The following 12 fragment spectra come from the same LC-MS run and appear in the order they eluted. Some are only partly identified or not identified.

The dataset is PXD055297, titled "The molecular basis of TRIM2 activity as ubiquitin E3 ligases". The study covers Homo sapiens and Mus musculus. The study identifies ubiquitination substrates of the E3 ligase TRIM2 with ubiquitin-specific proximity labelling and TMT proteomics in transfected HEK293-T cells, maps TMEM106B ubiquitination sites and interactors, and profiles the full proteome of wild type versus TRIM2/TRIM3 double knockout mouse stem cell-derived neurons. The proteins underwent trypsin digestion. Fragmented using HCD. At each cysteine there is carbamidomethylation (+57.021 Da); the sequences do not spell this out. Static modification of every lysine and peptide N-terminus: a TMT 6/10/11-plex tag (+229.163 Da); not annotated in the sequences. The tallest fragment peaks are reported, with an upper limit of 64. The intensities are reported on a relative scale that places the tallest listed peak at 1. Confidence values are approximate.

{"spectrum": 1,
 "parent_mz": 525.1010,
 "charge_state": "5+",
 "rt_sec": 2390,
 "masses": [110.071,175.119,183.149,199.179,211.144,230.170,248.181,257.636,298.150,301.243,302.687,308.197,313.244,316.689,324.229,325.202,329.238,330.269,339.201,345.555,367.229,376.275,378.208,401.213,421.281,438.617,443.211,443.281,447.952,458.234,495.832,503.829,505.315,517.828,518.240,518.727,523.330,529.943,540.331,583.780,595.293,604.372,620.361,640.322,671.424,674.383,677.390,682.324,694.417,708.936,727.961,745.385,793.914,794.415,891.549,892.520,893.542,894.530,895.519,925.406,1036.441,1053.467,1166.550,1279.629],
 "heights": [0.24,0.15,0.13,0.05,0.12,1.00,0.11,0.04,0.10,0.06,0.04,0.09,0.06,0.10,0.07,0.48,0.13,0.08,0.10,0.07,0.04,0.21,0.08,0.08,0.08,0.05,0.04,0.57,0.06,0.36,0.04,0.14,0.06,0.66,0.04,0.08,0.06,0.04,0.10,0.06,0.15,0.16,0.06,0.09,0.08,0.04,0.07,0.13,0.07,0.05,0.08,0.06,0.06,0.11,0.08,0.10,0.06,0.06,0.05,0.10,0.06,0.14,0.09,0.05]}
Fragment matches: 175.119 [y1], 401.213 [y3], 458.234 [y4], 595.293 [y5], 298.150 [y5^2], 682.324 [y6], 925.406 [y8], 1053.467 [y9], 1166.550 [y10], 583.780 [y10^2], 1279.629 [y11], 640.322 [y11^2], 745.385 [y13^2], 793.914 [y14^2], 329.238 [b1], 443.281 [b2], 540.331 [b3], 677.390 [b4], 339.201 [b4^2], 517.828 [b5^2], 345.555 [b5^3], 671.424 [b8^2], 447.952 [b8^3], 727.961 [b9^2], 1036.441 [y9-NH3], 518.727 [y9-NH3^2], 301.243 [a1], 183.149 [internal PI-CO], 211.144 [internal PI], 308.197 [internal PPI], 324.229 [internal PIL], 421.281 [internal PPIL], 110.071 [H immonium], 230.170 [intact tag], 794.415 [y14^2 13C]
Proposed peptide: VNPHKPPILIQNESHGPER picked at isotope +1 (0.99)
Elemental formula: C111[13C]8H192N32[15N]2O32
Theoretical neutral mass: 2619.4651 Da
Matched intensity: 69%
Species: Mus musculus
Measured neutral mass: 2620.469 Da (M+1 peak)
Stretches of unproven order: P7-I8, N12-E13, P17-E18

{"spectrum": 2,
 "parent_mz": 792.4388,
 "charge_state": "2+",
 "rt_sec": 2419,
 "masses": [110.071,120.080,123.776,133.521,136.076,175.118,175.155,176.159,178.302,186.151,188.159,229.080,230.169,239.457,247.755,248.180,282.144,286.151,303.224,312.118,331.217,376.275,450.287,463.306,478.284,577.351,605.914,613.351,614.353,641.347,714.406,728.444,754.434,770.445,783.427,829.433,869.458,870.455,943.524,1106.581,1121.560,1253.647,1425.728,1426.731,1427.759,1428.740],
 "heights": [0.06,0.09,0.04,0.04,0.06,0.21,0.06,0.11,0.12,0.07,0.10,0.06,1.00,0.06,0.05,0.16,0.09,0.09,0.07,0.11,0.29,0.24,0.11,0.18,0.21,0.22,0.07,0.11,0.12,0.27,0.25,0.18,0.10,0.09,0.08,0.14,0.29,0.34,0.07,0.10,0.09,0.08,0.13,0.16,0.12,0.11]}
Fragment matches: 376.275 [y1], 463.306 [y2], 577.351 [y3], 714.406 [y4], 829.433 [y5], 331.217 [b1], 478.284 [b2], 641.347 [b3], 754.434 [b4], 869.458 [b5], 303.224 [a1], 450.287 [a2], 613.351 [a3], 783.427 [precursor-NH3^2], 110.071 [H immonium], 120.080 [F immonium], 136.076 [Y immonium], 230.169 [intact tag], 614.353 [a3 13C], 870.455 [b5 13C]
Proposed peptide: TFYIDHNSK picked at isotope +1 (0.99)
Elemental formula: C67[13C]8H113N15[15N]2O20
Theoretical neutral mass: 1581.8557 Da
Matched intensity: 62%
Measured neutral mass: 1582.863 Da (M+1 peak)
Stretches of unproven order: none

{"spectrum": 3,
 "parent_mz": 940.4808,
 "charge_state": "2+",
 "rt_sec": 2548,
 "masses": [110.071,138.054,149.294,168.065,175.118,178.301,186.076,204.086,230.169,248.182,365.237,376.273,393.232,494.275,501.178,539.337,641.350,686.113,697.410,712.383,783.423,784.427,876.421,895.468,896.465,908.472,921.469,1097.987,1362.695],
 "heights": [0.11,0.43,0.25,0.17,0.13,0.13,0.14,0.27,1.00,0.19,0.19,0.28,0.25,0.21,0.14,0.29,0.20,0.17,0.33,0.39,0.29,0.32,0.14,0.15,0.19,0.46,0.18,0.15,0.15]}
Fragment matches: 376.273 [y1], 539.337 [y2], 697.410 [y4], 393.232 [b1], 494.275 [b2], 641.350 [b3], 712.383 [b4], 783.423 [b5], 895.468 [y6-CH4SO], 365.237 [a1], 110.071 [H immonium], 230.169 [intact tag], 784.427 [b5 13C], 896.465 [y6-CH4SO 13C]
Proposed peptide: YTFAAHM[+15.9949]DGTYK picked at isotope +1 (0.98)
Elemental formula: C80[13C]8H129N17[15N]2O24S
Theoretical neutral mass: 1877.9388 Da
Matched intensity: 57%
Measured neutral mass: 1878.947 Da (M+1 peak)
Stretches of unproven order: H6-D8, G9-T10

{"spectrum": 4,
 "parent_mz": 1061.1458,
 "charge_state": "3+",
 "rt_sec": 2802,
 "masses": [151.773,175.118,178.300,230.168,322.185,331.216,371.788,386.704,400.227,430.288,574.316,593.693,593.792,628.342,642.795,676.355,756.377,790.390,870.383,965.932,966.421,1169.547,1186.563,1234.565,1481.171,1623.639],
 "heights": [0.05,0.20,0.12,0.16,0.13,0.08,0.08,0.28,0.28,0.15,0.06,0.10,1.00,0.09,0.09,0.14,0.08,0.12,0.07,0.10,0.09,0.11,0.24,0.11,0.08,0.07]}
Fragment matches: 175.118 [y1], 400.227 [y3], 322.185 [y5^2], 386.704 [y6^2], 1186.563 [y10], 593.792 [y10^2], 331.216 [b1], 430.288 [b2], 676.355 [b4], 790.390 [b6], 1234.565 [b10], 1169.547 [y10-NH3], 642.795 [y11-NH3^2], 230.168 [intact tag]
Proposed peptide: TVMDGGLESDGPNM[+15.9949]TEN[+0.9840]GLEDESRPQR picked at isotope +1 (0.90)
Elemental formula: C124[13C]4H207N36[15N]O53S2
Theoretical neutral mass: 3179.4186 Da
Matched intensity: 76%
Measured neutral mass: 3180.416 Da (M+1 peak)
Stretches of unproven order: M3-D4, L7-D10, G11-N17, G18-D21, S23-R24, P25-Q26

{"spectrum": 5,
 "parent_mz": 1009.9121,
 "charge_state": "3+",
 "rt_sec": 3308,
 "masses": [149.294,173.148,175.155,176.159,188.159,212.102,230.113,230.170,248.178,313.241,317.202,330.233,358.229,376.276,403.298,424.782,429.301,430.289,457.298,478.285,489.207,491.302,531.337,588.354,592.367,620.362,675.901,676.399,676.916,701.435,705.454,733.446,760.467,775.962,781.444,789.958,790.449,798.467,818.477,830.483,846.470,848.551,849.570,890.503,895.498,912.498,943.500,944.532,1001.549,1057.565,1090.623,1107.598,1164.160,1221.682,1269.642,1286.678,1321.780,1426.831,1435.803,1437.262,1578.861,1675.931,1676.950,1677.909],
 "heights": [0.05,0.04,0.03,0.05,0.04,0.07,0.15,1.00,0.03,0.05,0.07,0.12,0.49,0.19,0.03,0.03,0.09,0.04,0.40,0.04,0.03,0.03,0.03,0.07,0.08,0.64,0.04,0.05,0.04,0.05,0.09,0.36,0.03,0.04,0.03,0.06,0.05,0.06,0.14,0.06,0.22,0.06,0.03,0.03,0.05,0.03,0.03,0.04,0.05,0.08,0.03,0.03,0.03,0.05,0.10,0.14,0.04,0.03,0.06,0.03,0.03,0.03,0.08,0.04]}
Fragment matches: 376.276 [y1], 491.302 [y2], 848.551 [y3], 424.782 [y3^2], 1578.861 [y11], 1675.931 [y12], 317.202 [b1], 430.289 [b2], 531.337 [b3], 588.354 [b4], 701.435 [b5], 830.483 [b6], 675.901 [b8^2], 230.170 [intact tag], 676.399 [b8^2 13C]
Proposed peptide: SLTGIEYKPVSATGAEDKDK picked at isotope +2 (0.90)
Elemental formula: C123[13C]16H229N27[15N]4O42
Theoretical neutral mass: 3024.7155 Da
Matched intensity: 28%
Species: Mus musculus
Measured neutral mass: 3026.714 Da (M+2 peak)
Stretches of unproven order: Y7-K8, V10-D17

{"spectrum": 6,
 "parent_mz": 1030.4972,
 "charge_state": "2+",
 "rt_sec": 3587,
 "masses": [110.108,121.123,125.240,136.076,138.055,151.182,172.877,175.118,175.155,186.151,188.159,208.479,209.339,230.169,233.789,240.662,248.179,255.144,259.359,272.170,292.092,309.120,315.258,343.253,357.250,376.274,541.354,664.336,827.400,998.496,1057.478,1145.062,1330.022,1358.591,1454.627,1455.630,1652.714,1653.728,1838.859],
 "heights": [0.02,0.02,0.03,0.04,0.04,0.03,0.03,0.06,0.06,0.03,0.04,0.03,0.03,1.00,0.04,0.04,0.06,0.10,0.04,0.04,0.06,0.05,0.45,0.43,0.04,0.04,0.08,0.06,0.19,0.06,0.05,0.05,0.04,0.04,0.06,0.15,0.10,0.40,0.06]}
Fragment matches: 175.118 [y1], 272.170 [y2], 664.336 [y6], 827.400 [y7], 343.253 [b1], 541.354 [b3], 255.144 [y2-NH3], 1454.627 [y13-CH4SO], 315.258 [a1], 136.076 [Y immonium], 230.169 [intact tag], 1455.630 [y13-CH4SO 13C]
Proposed peptide: LPTPSM[+15.9949]MNDYYAASPR picked at isotope +1 (0.45); alternatively LPTPSMM[+15.9949]NDYYAASPR picked at isotope +1 (0.40)
Measured neutral mass: 2058.980 Da (M+1 peak)

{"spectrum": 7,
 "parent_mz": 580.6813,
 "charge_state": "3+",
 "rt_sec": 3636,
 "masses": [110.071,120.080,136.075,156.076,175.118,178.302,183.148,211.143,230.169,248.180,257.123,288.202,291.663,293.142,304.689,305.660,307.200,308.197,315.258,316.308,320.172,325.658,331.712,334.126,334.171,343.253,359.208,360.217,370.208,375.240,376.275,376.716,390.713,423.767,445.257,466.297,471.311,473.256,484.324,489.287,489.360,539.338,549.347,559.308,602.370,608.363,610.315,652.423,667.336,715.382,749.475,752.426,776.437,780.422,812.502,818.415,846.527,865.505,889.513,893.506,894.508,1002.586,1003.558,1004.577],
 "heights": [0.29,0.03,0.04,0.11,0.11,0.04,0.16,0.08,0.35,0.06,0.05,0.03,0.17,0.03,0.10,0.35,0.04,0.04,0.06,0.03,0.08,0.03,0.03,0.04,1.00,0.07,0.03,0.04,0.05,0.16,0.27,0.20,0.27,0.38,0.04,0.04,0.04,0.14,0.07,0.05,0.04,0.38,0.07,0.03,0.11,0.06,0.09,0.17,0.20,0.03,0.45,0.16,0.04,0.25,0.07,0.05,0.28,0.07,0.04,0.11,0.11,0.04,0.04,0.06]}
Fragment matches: 376.275 [y1], 539.338 [y2], 652.423 [y3], 749.475 [y4], 375.240 [y4^2], 846.527 [y5], 423.767 [y5^2], 473.256 [b2], 610.315 [b3], 305.660 [b3^2], 667.336 [b4], 334.171 [b4^2], 780.422 [b5], 390.713 [b5^2], 893.506 [b6], 325.658 [b4-NH3^2], 445.257 [a2], 752.426 [a5], 865.505 [a6], 183.148 [internal LP-CO], 211.143 [internal LP], 308.197 [internal LPP], 110.071 [H immonium], 136.075 [Y immonium], 230.169 [intact tag], 894.508 [b6 13C]
Proposed peptide: ENHGLLPPLYK picked at isotope +1 (0.99)
Elemental formula: C76[13C]8H133N17[15N]2O20
Theoretical neutral mass: 1738.0183 Da
Matched intensity: 72%
Measured neutral mass: 1739.022 Da (M+1 peak)
Stretches of unproven order: E1-N2

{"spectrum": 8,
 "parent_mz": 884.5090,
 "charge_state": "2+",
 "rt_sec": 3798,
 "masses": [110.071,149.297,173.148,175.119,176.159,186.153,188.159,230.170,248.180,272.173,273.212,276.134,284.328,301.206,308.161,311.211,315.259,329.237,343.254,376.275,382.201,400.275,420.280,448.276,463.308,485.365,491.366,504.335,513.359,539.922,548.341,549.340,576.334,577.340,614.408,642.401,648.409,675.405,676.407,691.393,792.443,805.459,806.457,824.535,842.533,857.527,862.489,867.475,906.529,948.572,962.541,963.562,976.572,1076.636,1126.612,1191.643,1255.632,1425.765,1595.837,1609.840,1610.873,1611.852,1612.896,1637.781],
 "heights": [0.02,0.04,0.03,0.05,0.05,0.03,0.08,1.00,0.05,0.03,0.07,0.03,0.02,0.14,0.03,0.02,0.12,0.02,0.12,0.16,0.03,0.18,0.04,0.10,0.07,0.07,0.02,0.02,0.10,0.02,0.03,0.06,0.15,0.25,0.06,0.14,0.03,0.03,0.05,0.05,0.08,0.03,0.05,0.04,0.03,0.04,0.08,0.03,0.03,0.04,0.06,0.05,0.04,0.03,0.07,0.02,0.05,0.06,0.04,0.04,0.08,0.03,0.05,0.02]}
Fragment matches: 376.275 [y1], 463.308 [y2], 577.340 [y3], 691.393 [y5], 962.541 [y8], 343.254 [b1], 805.459 [b5], 906.529 [b6], 1076.636 [b8], 315.259 [a1], 230.170 [intact tag], 806.457 [b5 13C]
Proposed peptide: LSDFLTLGGGNSK picked at isotope +1 (0.85)
Elemental formula: C73[13C]8H133N17[15N]2O24
Theoretical neutral mass: 1765.9980 Da
Matched intensity: 42%
Species: Mus musculus
Measured neutral mass: 1767.003 Da (M+1 peak)
Stretches of unproven order: S2-L5, L7-G8

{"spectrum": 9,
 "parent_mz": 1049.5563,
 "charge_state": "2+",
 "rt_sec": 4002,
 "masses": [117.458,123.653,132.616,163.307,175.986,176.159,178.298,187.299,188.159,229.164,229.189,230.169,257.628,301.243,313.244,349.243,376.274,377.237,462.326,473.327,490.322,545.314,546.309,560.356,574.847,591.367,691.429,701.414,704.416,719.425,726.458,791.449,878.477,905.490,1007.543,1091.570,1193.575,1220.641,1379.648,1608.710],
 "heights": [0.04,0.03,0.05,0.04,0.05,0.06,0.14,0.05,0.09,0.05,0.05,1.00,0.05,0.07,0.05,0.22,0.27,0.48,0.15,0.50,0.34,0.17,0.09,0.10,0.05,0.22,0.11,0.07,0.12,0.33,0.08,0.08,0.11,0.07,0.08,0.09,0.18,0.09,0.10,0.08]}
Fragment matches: 376.274 [y1], 473.327 [y2], 560.356 [y3], 704.416 [y5], 791.449 [y6], 878.477 [y7], 1193.575 [y10], 1379.648 [y11], 377.237 [b1], 490.322 [b2], 591.367 [b3], 719.425 [b4], 1091.570 [b7], 701.414 [b4-H2O], 1608.710 [b13-NH3], 349.243 [a1], 462.326 [a2], 691.429 [a4], 230.169 [intact tag]
Proposed peptide: FITQWGEESSGSSPK (0.90)
Elemental formula: C88[13C]8H146N20[15N]2O30
Theoretical neutral mass: 2097.0784 Da
Error: +9.3 ppm
Matched intensity: 76%
Species: Mus musculus
Measured neutral mass: 2097.098 Da
Stretches of unproven order: G6-E7, G11-S12

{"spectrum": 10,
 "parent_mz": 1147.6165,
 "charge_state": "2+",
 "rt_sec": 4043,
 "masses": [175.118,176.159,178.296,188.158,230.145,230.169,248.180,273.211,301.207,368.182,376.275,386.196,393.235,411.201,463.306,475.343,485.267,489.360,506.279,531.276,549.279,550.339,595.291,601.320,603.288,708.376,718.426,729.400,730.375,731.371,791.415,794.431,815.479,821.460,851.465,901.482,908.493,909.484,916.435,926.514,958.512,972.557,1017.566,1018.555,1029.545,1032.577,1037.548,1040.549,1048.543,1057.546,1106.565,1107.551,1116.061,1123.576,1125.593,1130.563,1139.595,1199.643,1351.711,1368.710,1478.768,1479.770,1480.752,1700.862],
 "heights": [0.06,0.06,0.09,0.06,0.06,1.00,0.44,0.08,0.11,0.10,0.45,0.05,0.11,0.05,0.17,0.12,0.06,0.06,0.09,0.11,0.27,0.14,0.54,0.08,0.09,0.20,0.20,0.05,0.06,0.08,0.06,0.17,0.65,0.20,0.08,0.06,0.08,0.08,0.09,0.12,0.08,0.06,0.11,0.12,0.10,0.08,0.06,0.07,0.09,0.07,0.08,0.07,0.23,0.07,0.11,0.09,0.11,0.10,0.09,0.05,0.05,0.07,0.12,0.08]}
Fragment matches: 376.275 [y1], 463.306 [y2], 550.339 [y3], 718.426 [y5], 815.479 [y6], 393.235 [b1], 595.291 [b3], 708.376 [b4], 821.460 [b5], 908.493 [b6], 1123.576 [b8], 926.514 [y7-NH3], 1040.549 [y8-H2O], 1106.565 [b8-NH3], 230.169 [intact tag]
Proposed peptide: YSDLLSQSLN[+0.9840]QPPASSK (0.55); alternatively YSDLLSQ[+0.9840]SLNQPPASSK (0.25); alternatively YSDLLSQSLNQPPASSK picked at isotope +1 (0.05)
Measured neutral mass: 2293.218 Da

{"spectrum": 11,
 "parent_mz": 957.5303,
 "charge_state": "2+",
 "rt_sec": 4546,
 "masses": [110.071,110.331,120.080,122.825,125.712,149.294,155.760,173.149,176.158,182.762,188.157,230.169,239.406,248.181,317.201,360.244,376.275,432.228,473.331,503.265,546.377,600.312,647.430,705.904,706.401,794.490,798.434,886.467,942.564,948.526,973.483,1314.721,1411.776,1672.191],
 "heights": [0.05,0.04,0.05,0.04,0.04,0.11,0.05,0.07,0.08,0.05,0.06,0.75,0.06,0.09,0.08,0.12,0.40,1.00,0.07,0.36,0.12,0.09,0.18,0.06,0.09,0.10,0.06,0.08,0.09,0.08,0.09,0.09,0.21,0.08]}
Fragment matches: 376.275 [y1], 546.377 [y3], 647.430 [y4], 794.490 [y5], 705.904 [y11^2], 317.201 [b1], 432.228 [b2], 503.265 [b3], 600.312 [b4], 798.434 [b6], 948.526 [precursor-NH3^2], 120.080 [F immonium], 230.169 [intact tag], 706.401 [y11^2 13C]
Proposed peptide: SDAPPTSSFFTGLK picked at isotope +1 (0.99)
Elemental formula: C82[13C]8H139N17[15N]2O26
Theoretical neutral mass: 1912.0348 Da
Matched intensity: 69%
Species: Mus musculus
Measured neutral mass: 1913.046 Da (M+1 peak)
Stretches of unproven order: P5-T6, S7-F9, G12-L13

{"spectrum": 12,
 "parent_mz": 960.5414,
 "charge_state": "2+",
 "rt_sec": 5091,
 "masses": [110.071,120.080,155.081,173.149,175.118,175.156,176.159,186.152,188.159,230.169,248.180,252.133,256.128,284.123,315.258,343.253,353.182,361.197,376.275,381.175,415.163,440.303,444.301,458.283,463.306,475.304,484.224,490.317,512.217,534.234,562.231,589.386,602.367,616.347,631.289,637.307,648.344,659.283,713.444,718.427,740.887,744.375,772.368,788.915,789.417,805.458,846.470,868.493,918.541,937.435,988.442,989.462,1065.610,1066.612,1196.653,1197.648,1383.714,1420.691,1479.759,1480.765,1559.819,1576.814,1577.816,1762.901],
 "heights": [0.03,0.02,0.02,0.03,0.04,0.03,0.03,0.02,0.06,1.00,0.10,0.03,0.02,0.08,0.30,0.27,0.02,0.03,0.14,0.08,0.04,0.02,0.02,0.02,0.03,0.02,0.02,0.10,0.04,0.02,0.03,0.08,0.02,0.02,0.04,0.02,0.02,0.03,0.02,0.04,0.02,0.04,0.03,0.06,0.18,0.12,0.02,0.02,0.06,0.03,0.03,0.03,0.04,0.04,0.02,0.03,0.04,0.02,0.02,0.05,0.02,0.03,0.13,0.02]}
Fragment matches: 376.275 [y1], 490.317 [y2], 589.386 [y3], 718.427 [y4], 805.458 [y5], 918.541 [y6], 1065.610 [y7], 1196.653 [y8], 1479.759 [y11], 1576.814 [y12], 788.915 [y12^2], 343.253 [b1], 440.303 [b2], 315.258 [a1], 252.133 [internal PPG], 284.123 [internal PGE], 381.175 [internal PPGE], 415.163 [internal PGEM], 512.217 [internal PPGEM], 562.231 [internal PGEMF], 659.283 [internal PPGEMF], 120.080 [F immonium], 230.169 [intact tag], 789.417 [y12^2 13C], 1066.612 [y7 13C], 1197.648 [y8 13C], 1480.765 [y11 13C], 1577.816 [y12 13C]
Proposed peptide: IPPGEMFLSEVNK picked at isotope +1 (0.99)
Elemental formula: C82[13C]8H145N17[15N]2O24S
Theoretical neutral mass: 1918.0640 Da
Matched intensity: 75%
Species: Mus musculus
Measured neutral mass: 1919.068 Da (M+1 peak)
Stretches of unproven order: P3-E5